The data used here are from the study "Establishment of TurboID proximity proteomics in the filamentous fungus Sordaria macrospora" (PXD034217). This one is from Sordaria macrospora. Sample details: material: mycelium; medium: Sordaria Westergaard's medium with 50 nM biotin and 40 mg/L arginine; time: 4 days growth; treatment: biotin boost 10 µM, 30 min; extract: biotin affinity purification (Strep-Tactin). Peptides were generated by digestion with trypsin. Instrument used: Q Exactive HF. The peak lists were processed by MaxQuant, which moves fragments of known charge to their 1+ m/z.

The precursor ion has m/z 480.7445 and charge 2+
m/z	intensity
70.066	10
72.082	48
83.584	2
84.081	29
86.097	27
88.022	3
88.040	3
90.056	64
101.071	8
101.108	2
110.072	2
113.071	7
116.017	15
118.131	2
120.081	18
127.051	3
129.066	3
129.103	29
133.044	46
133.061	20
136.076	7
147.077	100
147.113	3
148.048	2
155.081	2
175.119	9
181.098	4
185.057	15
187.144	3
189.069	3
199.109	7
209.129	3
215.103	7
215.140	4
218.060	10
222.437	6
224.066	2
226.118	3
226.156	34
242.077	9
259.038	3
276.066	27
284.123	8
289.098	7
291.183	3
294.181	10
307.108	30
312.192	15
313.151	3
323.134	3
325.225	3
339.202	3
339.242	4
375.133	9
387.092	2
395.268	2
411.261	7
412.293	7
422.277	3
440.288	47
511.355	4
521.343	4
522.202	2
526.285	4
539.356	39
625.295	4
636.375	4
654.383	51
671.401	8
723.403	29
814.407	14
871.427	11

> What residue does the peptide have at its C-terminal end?
Alanine, symbol A.

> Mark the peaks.
Imm-P (70.07), Imm-V (72.08), Imm-K-NH3 (84.08), Imm-L/I (86.10), Imm-D (88.04), y1 (90.06), a1 (101.11), y2-H2O (129.07), Imm-C(cam) (133.04), y2 (147.08), int PT-H2O (181.10), int TI-CO (187.14), int PT (199.11), b2-NH3 (209.13), int VD (215.10), int TI (215.14), int C(+57.02)G (218.06), b2 (226.16), int DC(+57.02) (276.07), y3-H2O (289.10), int PTI-H2O (294.18), y3 (307.11), int PTI (312.19), int VDC(+57.02) (375.13), int PTIV (411.26), a4 (412.29), b4-H2O (422.28), b4 (440.29), b5-H2O (521.34), int PTIVD (526.29), b5 (539.36), b6-H2O (636.38), b6 (654.38), b7 (814.41)

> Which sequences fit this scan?
KPTIVDC(+57.02)GA
Estimated confidence: 0.99

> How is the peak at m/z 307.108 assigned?
The ion at m/z 307.108 is y3, corresponding to the last 3 residues (CGA), charge 1+.

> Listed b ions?
b2, b4, b5, b6 and b7.